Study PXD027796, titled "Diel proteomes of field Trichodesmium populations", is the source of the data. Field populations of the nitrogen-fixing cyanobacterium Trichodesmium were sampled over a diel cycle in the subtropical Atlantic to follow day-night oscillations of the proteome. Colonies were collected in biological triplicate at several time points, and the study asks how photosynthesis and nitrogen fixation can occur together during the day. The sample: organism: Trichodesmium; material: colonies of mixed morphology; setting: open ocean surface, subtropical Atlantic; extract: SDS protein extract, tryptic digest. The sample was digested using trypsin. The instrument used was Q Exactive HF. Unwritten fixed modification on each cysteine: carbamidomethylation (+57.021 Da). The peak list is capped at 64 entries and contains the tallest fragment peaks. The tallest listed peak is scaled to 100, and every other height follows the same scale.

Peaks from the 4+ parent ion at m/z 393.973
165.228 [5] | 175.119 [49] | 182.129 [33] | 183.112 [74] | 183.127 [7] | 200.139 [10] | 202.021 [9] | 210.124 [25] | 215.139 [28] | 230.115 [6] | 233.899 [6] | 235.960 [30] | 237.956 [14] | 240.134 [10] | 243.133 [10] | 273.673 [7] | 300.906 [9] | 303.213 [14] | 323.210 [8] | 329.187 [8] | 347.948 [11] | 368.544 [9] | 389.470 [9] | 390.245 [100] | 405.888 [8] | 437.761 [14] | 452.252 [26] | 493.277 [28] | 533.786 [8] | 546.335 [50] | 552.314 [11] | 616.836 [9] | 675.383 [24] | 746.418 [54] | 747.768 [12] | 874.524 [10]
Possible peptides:
1. QVLETQKAEGVSKR	very strong, 99%
Modified residues: none; Chemical formula: C66H117N21O23; Calculated monoisotopic mass: 1571.8631 Da; Share of listed intensity explained: 69%; Observed mass: 1571.863 Da; Residues the ladder does not order: Q1-L3, T5-Q6, G10-V11
What each peak is: 175.119 y_1 +R; 303.213 y_2 +K; 390.245 y_3 +S; 546.335 y_5 +GV; 273.673 y_5++; 675.383 y_6 +E; 746.418 y_7 +A; 874.524 y_8 +K; 437.761 y_8++; 552.314 y_10++ +TQ; 368.544 y_10+++; 616.836 y_11++ +E; 329.187 y_6-H2O++; 493.277 y_9-NH3++; 210.124 b_2-H2O; 323.210 b_3-H2O; 452.252 b_4-H2O; 533.786 b_10-H2O++; 200.139 a_2; 389.470 precursor-H2O++++; 215.139 internal-LE-CO; 230.115 internal-TQ; 243.133 internal-LE